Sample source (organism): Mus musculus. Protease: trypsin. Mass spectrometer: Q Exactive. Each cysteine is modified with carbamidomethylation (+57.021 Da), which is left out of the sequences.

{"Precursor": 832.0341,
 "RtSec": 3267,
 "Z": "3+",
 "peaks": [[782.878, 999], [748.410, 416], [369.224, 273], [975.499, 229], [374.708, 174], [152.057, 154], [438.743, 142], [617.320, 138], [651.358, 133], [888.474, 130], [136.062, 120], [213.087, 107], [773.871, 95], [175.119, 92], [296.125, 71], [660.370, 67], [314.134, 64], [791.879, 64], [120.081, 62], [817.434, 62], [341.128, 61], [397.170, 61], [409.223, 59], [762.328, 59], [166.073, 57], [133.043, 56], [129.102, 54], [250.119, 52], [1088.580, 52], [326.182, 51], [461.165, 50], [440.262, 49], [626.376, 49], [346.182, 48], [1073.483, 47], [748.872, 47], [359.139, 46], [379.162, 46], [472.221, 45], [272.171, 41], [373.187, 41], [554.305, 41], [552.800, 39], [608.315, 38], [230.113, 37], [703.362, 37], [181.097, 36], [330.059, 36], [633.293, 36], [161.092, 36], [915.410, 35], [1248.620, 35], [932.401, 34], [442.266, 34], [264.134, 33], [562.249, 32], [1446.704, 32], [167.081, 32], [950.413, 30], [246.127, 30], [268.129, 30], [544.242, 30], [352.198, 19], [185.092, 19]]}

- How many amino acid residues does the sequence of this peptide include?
  It has 23 residues.

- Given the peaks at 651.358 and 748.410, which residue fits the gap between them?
  A residue mass of 97.053, that of proline (P), matches the observed gap of 97.052.

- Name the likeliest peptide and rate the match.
  TSPDTTFAEPTCLSAS[Phospho]PPNAPPR
Chance of being right: 99%
Next best: none found

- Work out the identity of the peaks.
    748.410 y(7)
  369.224 y(3)
  975.499 y(10)-H3PO4
  374.708 y(7)++
  651.358 y(6)
  888.474 y(9)-H3PO4
  175.119 y(1)
  296.125 internal PDT-H2O
  314.134 internal PDT
  120.081 imm F
  817.434 y(8)-H3PO4
  341.128 internal PTC-H2O
  409.223 y(8)-H3PO4++
  133.043 imm C(cam)
  1088.580 y(11)-H3PO4
  326.182 y(6)++
  440.262 y(4)
  1073.483 y(10)
  359.139 internal PTC
  472.221 internal PTCL
  272.171 y(2)
  554.305 y(5)
  161.092 a(2)
  915.410 y(8)
  1248.620 y(12)-H3PO4
  932.401 b(9)-H2O
  562.249 internal PDTTF
  1446.704 y(14)-H3PO4
  950.413 b(9)
  268.129 b(3)-H2O
  352.198 y(3)-NH3

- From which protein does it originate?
  Rho GTPase-activating protein 10 (Arhgap10, Q6Y5D8), residues 576 to 598.

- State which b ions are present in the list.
  b9.

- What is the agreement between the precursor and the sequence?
  The mass error is -3.1 ppm, as the calculated m/z is 832.0367.

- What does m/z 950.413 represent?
  The peak at m/z 950.413 is b(9): the first 9 residues (TSPDTTFAE), charge 1+.